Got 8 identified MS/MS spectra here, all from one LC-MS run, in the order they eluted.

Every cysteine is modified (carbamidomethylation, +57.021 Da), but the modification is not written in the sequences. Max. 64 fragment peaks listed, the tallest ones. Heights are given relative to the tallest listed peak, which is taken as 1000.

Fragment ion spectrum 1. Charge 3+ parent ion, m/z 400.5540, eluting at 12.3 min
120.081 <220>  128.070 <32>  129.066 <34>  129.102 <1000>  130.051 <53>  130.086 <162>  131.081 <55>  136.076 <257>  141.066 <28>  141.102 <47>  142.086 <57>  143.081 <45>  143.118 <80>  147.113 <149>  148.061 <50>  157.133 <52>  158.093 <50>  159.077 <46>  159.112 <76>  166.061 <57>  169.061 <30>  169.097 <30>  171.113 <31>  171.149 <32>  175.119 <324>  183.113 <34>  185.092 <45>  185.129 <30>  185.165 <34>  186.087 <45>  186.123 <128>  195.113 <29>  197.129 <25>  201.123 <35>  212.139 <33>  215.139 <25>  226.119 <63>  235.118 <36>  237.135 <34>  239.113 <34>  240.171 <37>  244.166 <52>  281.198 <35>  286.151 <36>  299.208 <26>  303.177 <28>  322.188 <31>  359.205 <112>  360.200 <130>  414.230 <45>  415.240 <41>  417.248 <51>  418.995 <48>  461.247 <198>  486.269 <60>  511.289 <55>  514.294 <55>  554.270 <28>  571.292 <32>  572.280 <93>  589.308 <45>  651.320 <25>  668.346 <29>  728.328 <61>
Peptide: GKIDPPQTGQR selected as M+3
Estimated confidence: very strong, 99%
Other candidates: none close
Mods: none
Formula: C50H85N17O17
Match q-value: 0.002
Residues whose order the peaks leave open: G1-K2
What each peak is: b3-H2O++ at 141.10, y1-NH3 at 158.09, b2-NH3 at 169.10, y1 at 175.12, b2 at 186.12, b3-H2O at 281.20, y2-NH3 at 286.15, b3 at 299.21, y2 at 303.18, y3 at 360.20, b4 at 414.23, y4 at 461.25, b5 at 511.29, y5-H2O at 571.29, y5-NH3 at 572.28, y5 at 589.31, y6-H2O at 668.35

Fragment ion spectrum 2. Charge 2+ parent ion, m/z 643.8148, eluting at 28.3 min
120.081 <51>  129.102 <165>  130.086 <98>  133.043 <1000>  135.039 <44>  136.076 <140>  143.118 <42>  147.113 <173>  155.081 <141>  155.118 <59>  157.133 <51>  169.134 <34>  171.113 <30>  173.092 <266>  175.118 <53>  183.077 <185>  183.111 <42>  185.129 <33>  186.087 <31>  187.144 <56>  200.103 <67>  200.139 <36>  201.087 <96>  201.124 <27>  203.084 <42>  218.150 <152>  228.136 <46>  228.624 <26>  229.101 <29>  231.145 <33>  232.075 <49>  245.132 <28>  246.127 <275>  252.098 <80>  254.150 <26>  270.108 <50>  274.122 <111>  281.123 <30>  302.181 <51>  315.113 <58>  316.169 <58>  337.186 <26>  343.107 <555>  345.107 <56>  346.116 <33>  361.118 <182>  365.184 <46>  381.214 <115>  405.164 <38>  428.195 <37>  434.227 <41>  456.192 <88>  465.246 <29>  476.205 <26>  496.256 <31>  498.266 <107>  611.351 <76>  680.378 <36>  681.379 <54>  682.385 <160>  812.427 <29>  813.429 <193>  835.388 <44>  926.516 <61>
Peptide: EACLMAINYAK selected as M+3
Estimated confidence: very strong, 99%
Other candidates: none close
Mods: only the fixed ones
Formula: C55H90N14O17S2
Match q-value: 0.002
Residues whose order the peaks leave open: E1-A2, L4-N8
What each peak is: y1-H2O at 129.10, y1-NH3 at 130.09, immonium C(cam) at 133.04, immonium Y at 136.08, y1 at 147.11, a2 at 173.09, b2-H2O at 183.08, y2-H2O at 200.14, b2 at 201.09, y2-NH3 at 201.12, y2 at 218.15, LMA internal at 316.17, b3-H2O at 343.11, b3 at 361.12, y3 at 381.21, CLM internal at 405.16, b4-H2O at 456.19

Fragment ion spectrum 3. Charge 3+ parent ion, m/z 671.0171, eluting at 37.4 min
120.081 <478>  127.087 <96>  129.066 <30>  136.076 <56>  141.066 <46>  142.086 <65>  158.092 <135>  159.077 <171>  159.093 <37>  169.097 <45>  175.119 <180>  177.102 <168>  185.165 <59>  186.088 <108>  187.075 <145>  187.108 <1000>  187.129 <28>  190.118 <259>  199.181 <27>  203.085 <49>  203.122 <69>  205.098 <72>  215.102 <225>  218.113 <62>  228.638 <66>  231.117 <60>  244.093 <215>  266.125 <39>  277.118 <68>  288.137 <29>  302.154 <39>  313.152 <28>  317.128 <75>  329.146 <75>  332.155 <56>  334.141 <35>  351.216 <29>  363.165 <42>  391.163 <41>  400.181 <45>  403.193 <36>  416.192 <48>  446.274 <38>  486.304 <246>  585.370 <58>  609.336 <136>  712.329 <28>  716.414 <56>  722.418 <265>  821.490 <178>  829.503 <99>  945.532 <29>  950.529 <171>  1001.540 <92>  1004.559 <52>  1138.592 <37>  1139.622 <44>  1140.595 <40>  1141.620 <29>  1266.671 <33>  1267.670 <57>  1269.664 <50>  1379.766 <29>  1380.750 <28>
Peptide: DVNAMVIGAHGDLMVPLTR selected as M+2
Estimated confidence: very strong, 99%
Other candidates: none close
Mods: none
Formula: C86H145N25O26S2
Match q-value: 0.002
Residues whose order the peaks leave open: D1-V2, M5-V6, G8-A9, G11-D12, P16-T18
What each peak is: y1-NH3 at 158.09, y1-NH3 isotope at 159.09, y1 at 175.12, a2 at 187.11, b2 at 215.10, GAH internal at 266.13, AMV internal at 302.15, NAM internal at 317.13, b3 at 329.15, b4 at 400.18, y4 at 486.30, y5 at 585.37, y6 at 716.41, y7 at 829.50, y9 at 1001.54, y10 at 1138.59, y12 at 1266.67, y12 isotope at 1267.67, y13 at 1379.77

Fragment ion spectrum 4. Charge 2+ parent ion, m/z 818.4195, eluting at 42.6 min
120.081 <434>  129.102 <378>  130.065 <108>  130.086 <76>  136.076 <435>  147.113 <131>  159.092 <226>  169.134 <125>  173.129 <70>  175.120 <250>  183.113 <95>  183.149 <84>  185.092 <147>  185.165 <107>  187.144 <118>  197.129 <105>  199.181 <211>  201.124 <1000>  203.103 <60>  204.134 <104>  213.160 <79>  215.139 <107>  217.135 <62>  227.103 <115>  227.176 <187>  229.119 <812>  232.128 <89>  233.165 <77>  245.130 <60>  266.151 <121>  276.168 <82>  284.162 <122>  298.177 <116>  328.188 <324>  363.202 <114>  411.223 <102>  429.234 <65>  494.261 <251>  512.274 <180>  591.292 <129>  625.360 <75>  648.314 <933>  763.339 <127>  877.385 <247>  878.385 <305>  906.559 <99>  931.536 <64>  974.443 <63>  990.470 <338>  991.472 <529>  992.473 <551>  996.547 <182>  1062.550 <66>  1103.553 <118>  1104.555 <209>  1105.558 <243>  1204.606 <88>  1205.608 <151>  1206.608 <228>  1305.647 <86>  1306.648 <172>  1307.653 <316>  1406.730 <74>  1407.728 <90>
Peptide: DIVTTILNDGPMSTR selected as M+3
Estimated confidence: very strong, 99%
Other candidates: none close
Mods: none
Formula: C68H117N19O25S
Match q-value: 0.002
Residues whose order the peaks leave open: D1-I2, P11-M12
What each peak is: y1 at 175.12, a2 at 201.12, b2 at 229.12, y2 at 276.17, b3 at 328.19, y3 at 363.20, b4-H2O at 411.22, b4 at 429.23, b5-H2O at 512.27, y5 at 591.29, b6-H2O at 625.36, y6 at 648.31, y7 at 763.34, y8 at 877.39, y8 isotope at 878.39, y9 at 990.47, y9 isotope at 991.47, y9 2nd isotope at 992.47, y10 at 1103.55, y10 isotope at 1104.56, y10 2nd isotope at 1105.56, y11 at 1204.61, y11 isotope at 1205.61, y11 2nd isotope at 1206.61, y12 at 1305.65, y12 isotope at 1306.65, y12 2nd isotope at 1307.65

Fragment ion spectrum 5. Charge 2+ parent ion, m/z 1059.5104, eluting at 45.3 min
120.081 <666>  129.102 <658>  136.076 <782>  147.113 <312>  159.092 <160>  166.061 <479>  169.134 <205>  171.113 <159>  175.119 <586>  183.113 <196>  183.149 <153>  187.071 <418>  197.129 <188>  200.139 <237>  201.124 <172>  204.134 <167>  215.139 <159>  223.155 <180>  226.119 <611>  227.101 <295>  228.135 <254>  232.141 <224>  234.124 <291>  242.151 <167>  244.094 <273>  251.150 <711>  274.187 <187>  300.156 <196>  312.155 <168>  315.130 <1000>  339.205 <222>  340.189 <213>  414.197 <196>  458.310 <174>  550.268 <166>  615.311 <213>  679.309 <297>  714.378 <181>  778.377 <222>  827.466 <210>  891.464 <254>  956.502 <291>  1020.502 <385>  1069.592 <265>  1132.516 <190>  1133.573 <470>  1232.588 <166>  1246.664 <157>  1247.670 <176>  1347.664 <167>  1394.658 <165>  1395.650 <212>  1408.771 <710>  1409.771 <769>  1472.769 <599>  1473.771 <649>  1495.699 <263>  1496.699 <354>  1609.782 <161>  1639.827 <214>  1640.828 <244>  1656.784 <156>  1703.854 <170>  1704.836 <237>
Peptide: ADQVDDPELLELVEM[Oxidation]EVR selected as M+2
Estimated confidence: very strong, 99%
Other candidates: none close
Mods: oxidation on M15
Formula: C89H146N22O35S
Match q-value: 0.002
Residues whose order the peaks leave open: A1-D2, P7-E8, M15-E16
What each peak is: y1 at 175.12, b2 at 187.07, y2 at 274.19, b3 at 315.13, PEL internal at 340.19, b4 at 414.20, y4 at 550.27, y5-CH4SO at 615.31, y5 at 679.31, y6-CH4SO at 714.38, y6 at 778.38, y7-CH4SO at 827.47, y7 at 891.46, y8-CH4SO at 956.50, y8 at 1020.50, y9-CH4SO at 1069.59, y10 at 1246.66, y10 isotope at 1247.67, y12-CH4SO at 1408.77, y12-CH4SO isotope at 1409.77, y12 at 1472.77, y12 isotope at 1473.77

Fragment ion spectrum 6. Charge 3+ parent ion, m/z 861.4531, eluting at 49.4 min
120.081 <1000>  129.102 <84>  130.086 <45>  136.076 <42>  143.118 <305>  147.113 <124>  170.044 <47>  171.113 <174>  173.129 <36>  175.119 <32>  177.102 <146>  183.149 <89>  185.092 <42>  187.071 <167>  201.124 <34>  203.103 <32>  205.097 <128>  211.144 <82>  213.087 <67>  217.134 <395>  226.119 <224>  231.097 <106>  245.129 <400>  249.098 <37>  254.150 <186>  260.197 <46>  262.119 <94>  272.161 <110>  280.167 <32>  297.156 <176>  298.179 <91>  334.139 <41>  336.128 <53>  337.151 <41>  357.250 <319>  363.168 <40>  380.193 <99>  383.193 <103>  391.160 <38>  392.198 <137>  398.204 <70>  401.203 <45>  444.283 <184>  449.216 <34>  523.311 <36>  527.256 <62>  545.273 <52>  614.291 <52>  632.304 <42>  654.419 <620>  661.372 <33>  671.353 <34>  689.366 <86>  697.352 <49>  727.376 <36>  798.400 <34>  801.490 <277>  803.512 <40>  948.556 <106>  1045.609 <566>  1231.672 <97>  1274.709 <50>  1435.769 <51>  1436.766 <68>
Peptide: GITEPQATFSIGFGEPFFPLSPLK selected as M+2
Estimated confidence: very strong, 99%
Other candidates: none close
Mods: none
Formula: C124H182N26O34
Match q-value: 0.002
Residues whose order the peaks leave open: G1-I2, P5-A7, F9-I11, G12-F13, G14-E15, P19-L20
What each peak is: immonium F at 120.08, y1-H2O at 129.10, y1-NH3 at 130.09, a2 at 143.12, y1 at 147.11, b2 at 171.11, SI-CO internal at 173.13, GF-CO internal at 177.10, PL-CO internal at 183.15, SP internal at 185.09, GE internal at 187.07, SI internal at 201.12, TE-CO internal at 203.10, GF internal at 205.10, PL internal at 211.14, TE-H2O internal at 213.09, PF-CO internal at 217.13, PQ internal at 226.12, TE internal at 231.10, PF internal at 245.13, b3-H2O at 254.15, y2 at 260.20, GFG internal at 262.12, b3 at 272.16, PLS-H2O internal at 280.17, PQA internal at 297.16, PLS internal at 298.18, FGE internal at 334.14, y3 at 357.25, b4-H2O at 383.19, GFGE internal at 391.16, PFF internal at 392.20, PQAT internal at 398.20, b4 at 401.20, y4 at 444.28, y9++ at 523.31, PQATF internal at 545.27, PQATFS internal at 632.30, y6 at 654.42, PFFPLS internal at 689.37, b7 at 697.35, b8 at 798.40, y7 at 801.49, y8 at 948.56, y9 at 1045.61, y11 at 1231.67, y13 at 1435.77, y13 isotope at 1436.77

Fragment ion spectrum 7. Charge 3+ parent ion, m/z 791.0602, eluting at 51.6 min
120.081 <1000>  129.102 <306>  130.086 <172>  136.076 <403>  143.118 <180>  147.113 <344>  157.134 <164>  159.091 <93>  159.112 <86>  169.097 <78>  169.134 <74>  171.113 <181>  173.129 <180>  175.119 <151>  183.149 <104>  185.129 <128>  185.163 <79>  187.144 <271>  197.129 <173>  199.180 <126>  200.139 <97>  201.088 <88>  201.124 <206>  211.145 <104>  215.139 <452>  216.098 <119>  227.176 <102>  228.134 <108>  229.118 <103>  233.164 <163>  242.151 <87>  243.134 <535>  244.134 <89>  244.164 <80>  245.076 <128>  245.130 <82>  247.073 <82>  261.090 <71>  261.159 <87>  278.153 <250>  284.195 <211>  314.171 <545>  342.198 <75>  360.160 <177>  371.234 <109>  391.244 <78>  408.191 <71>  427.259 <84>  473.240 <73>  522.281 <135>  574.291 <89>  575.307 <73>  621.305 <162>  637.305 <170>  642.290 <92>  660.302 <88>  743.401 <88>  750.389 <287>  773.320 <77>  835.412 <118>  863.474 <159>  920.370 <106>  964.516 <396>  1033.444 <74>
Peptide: IEAITSQMEDSSITLLDMIMK selected as M+2
Estimated confidence: very strong, 99%
Other candidates: none close
Mods: none
Formula: C100H173N23O36S3
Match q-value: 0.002
Residues whose order the peaks leave open: I1-E2, T5-Q7, M8-I13, M18-I19
What each peak is: y1-H2O at 129.10, y1-NH3 at 130.09, y1 at 147.11, a2 at 215.14, b2 at 243.13, y2 at 278.15, b3 at 314.17, LDM internal at 360.16, b4 at 427.26, LLDM internal at 473.24, y4 at 522.28, y5 at 637.31, b7 at 743.40, y6 at 750.39, y7 at 863.47, y8 at 964.52

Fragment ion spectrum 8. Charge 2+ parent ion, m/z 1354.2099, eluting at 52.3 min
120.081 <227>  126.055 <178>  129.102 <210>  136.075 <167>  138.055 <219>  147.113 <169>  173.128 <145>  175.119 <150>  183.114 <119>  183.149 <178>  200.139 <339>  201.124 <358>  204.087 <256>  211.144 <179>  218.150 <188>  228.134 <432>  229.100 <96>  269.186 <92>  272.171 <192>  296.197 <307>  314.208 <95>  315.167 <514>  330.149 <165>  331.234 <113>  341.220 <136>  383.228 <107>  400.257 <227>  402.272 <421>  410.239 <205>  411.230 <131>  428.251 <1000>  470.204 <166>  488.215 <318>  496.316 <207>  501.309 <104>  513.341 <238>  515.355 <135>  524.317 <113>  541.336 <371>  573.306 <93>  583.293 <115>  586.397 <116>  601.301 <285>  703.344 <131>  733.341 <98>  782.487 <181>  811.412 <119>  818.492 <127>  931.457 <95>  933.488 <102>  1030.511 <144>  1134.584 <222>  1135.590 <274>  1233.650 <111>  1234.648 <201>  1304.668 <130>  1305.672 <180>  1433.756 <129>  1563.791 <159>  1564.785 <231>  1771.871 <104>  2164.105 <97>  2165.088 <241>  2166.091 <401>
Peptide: ISLNIPMTSAIMQAVSNDTMAIALAK selected as M+3
Estimated confidence: strong, 90%
Other candidates: ISLNIPMTSAIMQ[Deamidated]AVSNDTMAIALAK selected as M+2 (very weak, 10%)
The 1 Da shift has two readings: isotope or deamidation.
Mods: none
Formula: C116H202N30O37S3
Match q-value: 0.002
Residues whose order the peaks leave open: I1-S2, P6-I11, M12-A14, S16-M20
What each peak is for the first candidate: y1-H2O at 129.10, y1 at 147.11, a2 at 173.13, b2-H2O at 183.11, y2-H2O at 200.14, b2 at 201.12, y2 at 218.15, b3-H2O at 296.20, b3 at 314.21, SLN internal at 315.17, PMT internal at 330.15, y3 at 331.23, LNI internal at 341.22, a4 at 400.26, y4 at 402.27, b4-H2O at 410.24, b4 at 428.25, PMTSA internal at 488.22, a5 at 513.34, y5 at 515.36, b5 at 541.34, y6 at 586.40, PMTSAI internal at 601.30, y11 at 1134.58, y11 isotope at 1135.59, y12 at 1233.65, y12 isotope at 1234.65, y15 at 1563.79, y15 isotope at 1564.79, y21 at 2164.11

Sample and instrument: Digestion of the proteins employed trypsin. Which instrument and fragmentation? Q Exactive HF and HCD.